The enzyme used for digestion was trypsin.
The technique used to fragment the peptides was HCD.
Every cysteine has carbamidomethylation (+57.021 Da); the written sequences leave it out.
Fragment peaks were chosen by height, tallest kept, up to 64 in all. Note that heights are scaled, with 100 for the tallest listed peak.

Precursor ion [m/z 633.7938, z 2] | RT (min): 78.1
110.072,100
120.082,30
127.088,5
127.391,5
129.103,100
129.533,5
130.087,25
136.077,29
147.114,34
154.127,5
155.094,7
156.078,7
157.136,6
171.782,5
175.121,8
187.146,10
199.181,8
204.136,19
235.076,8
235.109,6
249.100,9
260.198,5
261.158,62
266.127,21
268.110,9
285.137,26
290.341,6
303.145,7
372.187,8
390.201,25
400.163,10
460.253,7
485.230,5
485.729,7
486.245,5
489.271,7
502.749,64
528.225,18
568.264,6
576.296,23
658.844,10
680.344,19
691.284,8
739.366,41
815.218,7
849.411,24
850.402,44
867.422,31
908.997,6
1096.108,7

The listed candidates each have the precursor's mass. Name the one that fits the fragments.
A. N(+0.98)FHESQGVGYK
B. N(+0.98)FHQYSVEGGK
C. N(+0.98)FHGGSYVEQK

The answer is B, N(+0.98)FHQYSVEGGK.

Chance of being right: 0.99
Peak assignments:
| m/z | ion |
|---|---|
| 110.072 | imm. H |
| 120.082 | imm. F |
| 129.103 | y1-H2O |
| 130.087 | y1-NH3 |
| 136.077 | imm. Y |
| 147.114 | y1 |
| 204.136 | y2 |
| 235.109 | a2 |
| 261.158 | y3 |
| 266.127 | internal HQ |
| 285.137 | internal FH |
| 372.187 | y4-H2O |
| 390.201 | y4 |
| 400.163 | b3 |
| 489.271 | y5 |
| 502.749 | y9^2 |
| 528.225 | b4 |
| 576.296 | y6 |
| 691.284 | b5 |
| 739.366 | y7 |
| 849.411 | y8-H2O |
| 850.402 | y8-NH3 |
| 867.422 | y8 |